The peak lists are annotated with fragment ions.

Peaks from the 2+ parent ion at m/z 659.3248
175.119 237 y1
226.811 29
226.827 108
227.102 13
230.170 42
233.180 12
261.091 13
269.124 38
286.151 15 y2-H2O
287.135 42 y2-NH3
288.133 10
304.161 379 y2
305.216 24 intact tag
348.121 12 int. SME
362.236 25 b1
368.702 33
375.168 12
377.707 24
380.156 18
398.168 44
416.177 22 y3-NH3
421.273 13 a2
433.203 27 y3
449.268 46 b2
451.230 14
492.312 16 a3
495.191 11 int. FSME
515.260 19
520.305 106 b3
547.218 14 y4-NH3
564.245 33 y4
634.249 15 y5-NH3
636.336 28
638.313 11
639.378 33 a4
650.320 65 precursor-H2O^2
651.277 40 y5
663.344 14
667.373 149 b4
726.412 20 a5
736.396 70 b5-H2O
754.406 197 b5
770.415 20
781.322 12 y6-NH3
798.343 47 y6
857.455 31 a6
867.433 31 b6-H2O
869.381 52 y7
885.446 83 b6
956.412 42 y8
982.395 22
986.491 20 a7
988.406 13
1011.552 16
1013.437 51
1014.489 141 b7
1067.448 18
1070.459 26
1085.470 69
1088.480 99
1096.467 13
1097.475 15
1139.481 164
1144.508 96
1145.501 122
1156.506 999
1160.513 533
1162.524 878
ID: [TMTpro]-GSAFSMEER (very high, 99%)
PTMs: a TMTpro tag on the N-terminus; Calculated monoisotopic mass: 1316.6355 Da; Precursor error: -0.4 ppm; Intensity explained: 36%; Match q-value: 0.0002; Precursor neutral mass: 1316.635 Da

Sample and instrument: Proteins were cut into peptides with trypsin. Measured on Orbitrap Fusion Lumos.